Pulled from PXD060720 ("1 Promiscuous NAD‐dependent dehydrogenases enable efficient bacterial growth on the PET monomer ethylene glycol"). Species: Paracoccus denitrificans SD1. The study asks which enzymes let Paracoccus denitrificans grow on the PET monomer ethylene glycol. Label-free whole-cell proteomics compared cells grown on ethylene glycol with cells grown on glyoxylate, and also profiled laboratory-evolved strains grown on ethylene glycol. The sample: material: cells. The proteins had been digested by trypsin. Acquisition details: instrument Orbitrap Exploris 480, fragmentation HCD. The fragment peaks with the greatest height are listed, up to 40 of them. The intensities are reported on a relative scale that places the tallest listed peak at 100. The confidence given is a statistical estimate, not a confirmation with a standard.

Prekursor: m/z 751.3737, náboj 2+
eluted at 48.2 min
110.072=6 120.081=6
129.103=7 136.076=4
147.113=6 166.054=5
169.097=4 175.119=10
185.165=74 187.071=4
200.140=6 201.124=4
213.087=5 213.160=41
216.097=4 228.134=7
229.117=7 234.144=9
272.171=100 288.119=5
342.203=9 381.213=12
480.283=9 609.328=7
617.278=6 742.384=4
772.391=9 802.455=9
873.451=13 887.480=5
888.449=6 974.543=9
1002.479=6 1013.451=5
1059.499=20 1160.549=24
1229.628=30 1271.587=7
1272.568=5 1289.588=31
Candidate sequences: {"IVETGETYEVFSK": "99%"}
Mods: none
Chemical formula: C68H104N14O24
Calculated mass: 1500.7348 Da
Backbone bonds with an ion: 10 of 12
Taxon: Paracoccus denitrificans
Observed mass: 1500.733 Da
Fragment matches:
147.11: y1
234.14: y2
381.21: y3
480.28: y4
609.33: y5
772.39: y6
1002.48: y8
1059.50: y9
1160.55: y10
1289.59: y11
213.16: b2
342.20: b3
129.10: y1-H2O
1271.59: y11-H2O
1272.57: y11-NH3
185.17: a2
187.07: int. GE
201.12: int. VE-CO
229.12: int. VE
288.12: int. ETG
120.08: imm(F)
136.08: imm(Y)